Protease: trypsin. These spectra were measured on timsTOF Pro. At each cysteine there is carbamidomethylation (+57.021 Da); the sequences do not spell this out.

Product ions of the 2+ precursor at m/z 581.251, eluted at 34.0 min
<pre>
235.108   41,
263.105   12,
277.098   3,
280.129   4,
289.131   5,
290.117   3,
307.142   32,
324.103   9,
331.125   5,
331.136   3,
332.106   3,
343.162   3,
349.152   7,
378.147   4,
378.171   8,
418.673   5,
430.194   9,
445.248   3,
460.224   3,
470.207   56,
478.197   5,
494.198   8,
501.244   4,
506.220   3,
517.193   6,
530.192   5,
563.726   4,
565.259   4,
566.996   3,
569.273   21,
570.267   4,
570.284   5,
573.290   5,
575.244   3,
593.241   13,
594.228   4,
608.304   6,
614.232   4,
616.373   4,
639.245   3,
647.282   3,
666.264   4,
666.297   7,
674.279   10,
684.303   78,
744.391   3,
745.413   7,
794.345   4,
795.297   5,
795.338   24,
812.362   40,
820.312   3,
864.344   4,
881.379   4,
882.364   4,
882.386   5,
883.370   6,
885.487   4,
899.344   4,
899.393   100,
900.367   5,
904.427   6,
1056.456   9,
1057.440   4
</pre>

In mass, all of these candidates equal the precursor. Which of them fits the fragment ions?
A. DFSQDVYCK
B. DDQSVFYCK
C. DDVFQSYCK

A, peptide DFSQDVYCK. Tally of matched b and y ions: 8 for A, 2 for B and 2 for C.

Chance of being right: 0.99
Matched peaks: 899.393 y7, 684.303 y5, 470.207 y3, 235.108 a2, 812.362 y6, 307.142 y2, 795.338 y6-NH3, 569.273 y4, 263.105 b2, 674.279 b6-H2O, 324.103 internal-YC, 430.194 internal-SQDV, 666.297 y5-H2O, 331.125 internal-SQD, 478.197 b4, 289.131 y2-H2O, 882.364 y7-NH3, 794.345 y6-H2O, 881.379 y7-H2O, 343.162 internal-QDV, 290.117 y2-NH3